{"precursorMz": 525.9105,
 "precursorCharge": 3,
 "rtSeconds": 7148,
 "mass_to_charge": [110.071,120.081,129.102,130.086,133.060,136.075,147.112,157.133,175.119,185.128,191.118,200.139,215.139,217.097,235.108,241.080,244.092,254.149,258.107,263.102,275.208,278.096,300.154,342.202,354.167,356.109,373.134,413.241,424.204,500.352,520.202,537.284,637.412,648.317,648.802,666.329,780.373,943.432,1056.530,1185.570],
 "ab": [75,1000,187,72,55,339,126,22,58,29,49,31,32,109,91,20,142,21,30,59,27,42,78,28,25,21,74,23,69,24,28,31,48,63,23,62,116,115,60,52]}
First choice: FDQELYNELC(+45.99)KK
Confidence: 99%
PTMs: methylthio (MMTS) blocking on C10 | Molecular formula: C69H106N16O22S2 | Theoretical neutral mass: 1574.7109 Da | Precursor mass error: -0.8 ppm | Intensity explained: 79% | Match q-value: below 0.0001 | Species: Saccharomyces cerevisiae | Precursor neutral mass: 1574.710 Da
Peak identities:
120.081,imm(F)
136.075,imm(Y)
129.102,y1-H2O
244.092,internal DQ
147.112,y1
780.373,y6
943.432,y7
235.108,a2
373.134,internal DQE
130.086,y1-NH3
424.204,y3
648.317,y5-H2O
666.329,y5
1056.530,y8
263.102,b2
1185.570,y9
278.096,internal C(+45.99)K
537.284,y4
258.107,internal QE
520.202,b4
275.208,y2
648.802,y10-NH3^2+

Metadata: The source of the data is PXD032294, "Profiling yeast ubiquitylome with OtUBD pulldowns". Sampled organism(s): Saccharomyces cerevisiae. Sample details: material: whole cell lysate, affinity pulldown eluate; medium: YPD; time: mid-exponential phase. The enzyme used for digestion was trypsin. Analysis was carried out on Q Exactive.